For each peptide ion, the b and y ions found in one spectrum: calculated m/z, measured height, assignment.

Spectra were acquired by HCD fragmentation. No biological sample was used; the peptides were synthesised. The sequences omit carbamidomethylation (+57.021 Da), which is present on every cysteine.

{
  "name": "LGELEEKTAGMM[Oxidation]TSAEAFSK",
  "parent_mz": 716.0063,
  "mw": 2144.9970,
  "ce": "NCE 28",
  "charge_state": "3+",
  "peak_mz": [147.1128,171.1128,234.1448,300.1554,370.1847,381.2133,413.2395,420.7085,452.2504,494.2262,542.2820,559.7465,580.2868,581.2930,652.3301,653.8045,671.3246,674.2996,704.3284,738.3471,739.3621,799.4196,802.8683,840.4098,867.3896,900.4673,923.9317,971.5044,987.4452,988.4530,1016.9637,1028.5259,1159.5664,1175.5071,1246.5442,1347.5919],
  "I": [157,500,206,982,29,55,200,47,276,228,312,51,47,209,476,109,107,42,149,245,753,116,495,999,761,62,441,176,353,265,732,224,171,169,62,144],
  "assignment": ["y1","b2","y2","b3","y7(2+)","y3","b4","y8(2+)","y4","y9(2+)","b5","y10(2+)","b11(2+)","y5","y6","b12(2+)","b6","y13(2+)","b13(2+)","y14(2+)","y7","b7","y15(2+)","y8","y16(2+)","b8","y17(2+)","b9","y9","y18(2+)","y19(2+)","b10","b11","y11","y12","y13"]
}

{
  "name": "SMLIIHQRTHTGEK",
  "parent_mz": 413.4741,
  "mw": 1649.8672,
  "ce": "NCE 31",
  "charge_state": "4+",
  "peak_mz": [147.1128,219.0798,276.1554,332.1638,333.1768,365.1881,402.8828,414.7198,434.2245,440.2398,440.5775,478.2722,478.7491,521.9523,547.2785,603.8206,660.3625,672.3311,716.9046,956.4908,1093.5497],
  "I": [148,179,27,22,99,178,150,19,139,8,159,267,161,12,769,999,359,35,77,84,17],
  "assignment": ["y1","b2","y2","b3","y3","y9(3+)","y10(3+)","y7(2+)","y4","b11(3+)","y11(3+)","y12(3+)","y8(2+)","y13(3+)","y9(2+)","y10(2+)","y11(2+)","y6","y12(2+)","y8","y9"]
}

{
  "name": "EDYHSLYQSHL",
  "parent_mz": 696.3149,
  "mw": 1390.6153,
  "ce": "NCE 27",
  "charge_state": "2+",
  "peak_mz": [245.0768,269.1608,356.1928,484.2514,492.7485,545.1990,574.2802,630.7676,631.7936,632.2311,647.3148,745.3151,760.3988,847.4308,908.3785,984.4897,1036.4370,1123.4691],
  "I": [126,481,237,157,521,281,765,400,86,194,367,125,261,999,146,244,202,227],
  "assignment": ["b2","y2","y3","y4","y8(2+)","b4","y9(2+)","b10(2+)","y10(2+)","b5","y5","b6","y6","y7","b7","y8","b8","b9"]
}

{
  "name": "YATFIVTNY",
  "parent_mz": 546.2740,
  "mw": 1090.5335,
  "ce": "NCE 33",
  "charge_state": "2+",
  "peak_mz": [182.0812,235.1077,296.1241,336.1554,483.2238,596.3079],
  "I": [999,107,148,87,97,111],
  "assignment": ["y1","b2","y2","b3","b4","b5"]
}

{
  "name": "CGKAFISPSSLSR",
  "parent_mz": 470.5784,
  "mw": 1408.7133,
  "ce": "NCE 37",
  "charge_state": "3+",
  "peak_mz": [175.1190,218.0594,262.1510,323.6796,367.1956,375.2350,382.6916,417.1915,462.2671,549.2991,564.2599,646.3519,677.3439,733.3839,764.3760],
  "I": [692,51,144,280,41,149,24,122,504,999,282,994,102,259,44],
  "assignment": ["y1","b2","y2","y6(2+)","y7(2+)","y3","b7(2+)","b4","y4","y5","b5","y6","b6","y7","b7"]
}

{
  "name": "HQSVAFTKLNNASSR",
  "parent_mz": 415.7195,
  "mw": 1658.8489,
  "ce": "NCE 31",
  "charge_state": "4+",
  "peak_mz": [175.1190,226.6162,262.1510,266.1248,349.1830,353.1568,420.2201,445.2462,450.2403,452.2252,495.7700,523.2623,534.2631,563.8038,569.3042,604.8228,620.8253,648.3060,670.3307,761.3900,889.4850,990.5327],
  "I": [205,38,79,402,999,442,189,267,54,415,299,278,78,54,268,71,61,291,131,613,74,55],
  "assignment": ["y1","b4(2+)","y2","b2","y3","b3","y4","y8(2+)","b8(2+)","b4","y9(2+)","b5","y5","b10(2+)","y10(2+)","y11(2+)","b11(2+)","y6","b6","y7","y8","y9"]
}

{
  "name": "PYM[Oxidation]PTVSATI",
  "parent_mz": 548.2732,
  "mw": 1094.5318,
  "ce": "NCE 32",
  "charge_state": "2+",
  "peak_mz": [132.1019,233.1496,261.1234,304.1867,391.2187,408.1588,606.2592,705.3276,792.3597,835.4230,863.3968,964.4445],
  "I": [674,617,280,34,152,999,197,233,138,38,125,42],
  "assignment": ["y1","y2","b2","y3","y4","b3","b5","b6","b7","y8","b8","b9"]
}

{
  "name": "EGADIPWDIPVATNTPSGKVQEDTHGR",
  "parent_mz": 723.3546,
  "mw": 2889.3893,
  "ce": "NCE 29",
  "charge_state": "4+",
  "peak_mz": [175.1190,187.0713,232.1404,369.1993,373.1354,470.2470,486.2195,563.7836,585.2739,607.2996,631.9853,655.8260,706.3499,714.3165,763.3713,769.3515,802.3997,813.8951,842.3751,849.4137,884.3785,898.9479,941.4435,947.4743,997.4625,1004.0164,1061.5298,1154.5695,1310.6448],
  "I": [72,44,38,46,195,119,215,50,70,42,230,457,169,90,140,46,195,215,110,366,209,155,86,999,151,58,117,47,165],
  "assignment": ["y1","b2","y2","y3","b4","y4","b5","y10(2+)","y5","y11(2+)","y18(3+)","y12(2+)","y13(2+)","y6","y14(2+)","b7","y22(3+)","y15(2+)","y7","y16(2+)","b8","y17(2+)","y8","y18(2+)","b9","y19(2+)","y20(2+)","y21(2+)","y12"]
}

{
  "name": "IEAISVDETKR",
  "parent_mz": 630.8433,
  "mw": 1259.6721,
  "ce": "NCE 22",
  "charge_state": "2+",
  "peak_mz": [175.1190,243.1339,303.2139,314.1711,404.2616,427.2551,474.2614,509.7800,514.2871,533.3042,574.3013,648.3311,728.3825,747.3995,834.4316,947.5156,1018.5527,1086.5677,1147.5953],
  "I": [84,449,17,557,35,224,134,891,33,108,284,234,36,209,999,223,469,23,39],
  "assignment": ["y1","b2","y2","b3","y3","b4","y8(2+)","y9(2+)","b5","y4","y10(2+)","y5","b7","y6","y7","y8","y9","b10","y10"]
}

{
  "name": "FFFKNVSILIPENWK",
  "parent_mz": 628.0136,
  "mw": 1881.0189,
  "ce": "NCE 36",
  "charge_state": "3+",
  "peak_mz": [147.1128,295.1441,333.1921,337.1689,447.2350,576.2776,673.3304,684.3504,783.4188,786.4145,870.4509,983.5349],
  "I": [116,152,112,164,196,90,999,31,97,167,96,205],
  "assignment": ["y1","b2","y2","y5(2+)","y3","y4","y5","b5","b6","y6","b7","b8"]
}